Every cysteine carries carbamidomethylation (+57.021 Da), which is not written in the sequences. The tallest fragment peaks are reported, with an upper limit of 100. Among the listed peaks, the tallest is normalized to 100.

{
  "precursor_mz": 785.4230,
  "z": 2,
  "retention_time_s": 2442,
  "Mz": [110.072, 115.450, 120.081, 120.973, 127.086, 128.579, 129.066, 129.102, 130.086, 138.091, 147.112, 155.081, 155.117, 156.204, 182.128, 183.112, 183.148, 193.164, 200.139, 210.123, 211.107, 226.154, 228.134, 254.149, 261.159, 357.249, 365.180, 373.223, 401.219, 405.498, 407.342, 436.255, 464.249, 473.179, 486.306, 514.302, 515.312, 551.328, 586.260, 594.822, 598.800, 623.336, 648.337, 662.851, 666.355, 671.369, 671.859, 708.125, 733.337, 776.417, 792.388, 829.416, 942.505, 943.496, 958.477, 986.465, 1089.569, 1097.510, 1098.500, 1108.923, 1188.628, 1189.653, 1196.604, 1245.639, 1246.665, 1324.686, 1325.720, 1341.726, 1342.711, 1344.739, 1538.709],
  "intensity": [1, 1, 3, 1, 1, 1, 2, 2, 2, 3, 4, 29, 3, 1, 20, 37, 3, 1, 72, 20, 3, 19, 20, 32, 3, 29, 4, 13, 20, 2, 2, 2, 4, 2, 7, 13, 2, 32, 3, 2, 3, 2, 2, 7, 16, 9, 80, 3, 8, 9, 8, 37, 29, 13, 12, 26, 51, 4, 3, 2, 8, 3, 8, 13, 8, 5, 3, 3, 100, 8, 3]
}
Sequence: QVPGVFLYN[Deamidated]GHPIK (prob. 99%)
Molecular formula: C75H112N18O19
Calculated mass: 1568.8351 Da
Precursor error: -2.3 ppm
Share of listed intensity explained: 69%
Taxon: Homo sapiens
Neutral mass: 1568.831 Da
Annotation: {"110.072": "imm(H)", "120.081": "imm(F)", "127.086": "internal PG-CO", "129.102": "y(1)-H2O", "130.086": "y(1)-NH3", "147.112": "y(1)", "155.081": "internal PG", "200.139": "a(2)", "210.123": "b(2)-H2O", "211.107": "b(2)-NH3", "228.134": "b(2)", "254.149": "internal VPG", "261.159": "internal FL", "357.249": "y(3)", "365.180": "b(4)-NH3", "401.219": "internal PGVF", "464.249": "b(5)-NH3", "473.179": "internal YN[Deamidated]GH", "514.302": "internal PGVFL", "551.328": "y(5)", "594.822": "y(10)^2", "623.336": "y(11)^2", "666.355": "y(6)", "671.859": "y(12)^2", "776.417": "parent-H2O^2", "829.416": "y(7)", "942.505": "y(8)", "1089.569": "y(9)", "1188.628": "y(10)", "1342.711": "y(12)"}

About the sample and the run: The analysed material came from Homo sapiens. Digestion: trypsin. Spectra were acquired by HCD fragmentation.